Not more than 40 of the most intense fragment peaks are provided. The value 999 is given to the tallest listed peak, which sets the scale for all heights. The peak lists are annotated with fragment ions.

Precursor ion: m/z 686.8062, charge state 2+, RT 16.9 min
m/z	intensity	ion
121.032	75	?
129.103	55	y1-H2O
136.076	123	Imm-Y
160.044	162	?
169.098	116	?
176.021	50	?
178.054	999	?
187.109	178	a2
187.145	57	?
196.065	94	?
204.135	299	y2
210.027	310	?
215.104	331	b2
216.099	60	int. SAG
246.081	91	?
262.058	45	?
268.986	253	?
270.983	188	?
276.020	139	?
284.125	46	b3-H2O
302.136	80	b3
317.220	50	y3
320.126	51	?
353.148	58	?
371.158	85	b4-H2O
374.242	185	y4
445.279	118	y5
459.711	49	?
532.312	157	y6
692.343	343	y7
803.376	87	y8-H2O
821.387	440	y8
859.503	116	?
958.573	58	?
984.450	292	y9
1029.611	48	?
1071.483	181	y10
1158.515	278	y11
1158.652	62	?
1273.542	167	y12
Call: VDSSYEC[+57.0215]SAGIGK
Certainty: very high, 99%
Formula: C56H89N15O23S | Calculated monoisotopic mass: 1371.5976 Da | Precursor error: +0.1 ppm | Matched intensity: 54% | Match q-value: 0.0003

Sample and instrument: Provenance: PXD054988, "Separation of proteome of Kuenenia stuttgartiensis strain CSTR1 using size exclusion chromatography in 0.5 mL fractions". The sample originates from Candidatus Kuenenia stuttgartensis. Sample conditions: run type: fraction series; strain: CSTR1; material: cell extract; extract: size exclusion fraction F17 (0.5 mL); fraction: F17. For digestion, trypsin was used. Note that the data were acquired on Orbitrap Fusion with HCD fragmentation.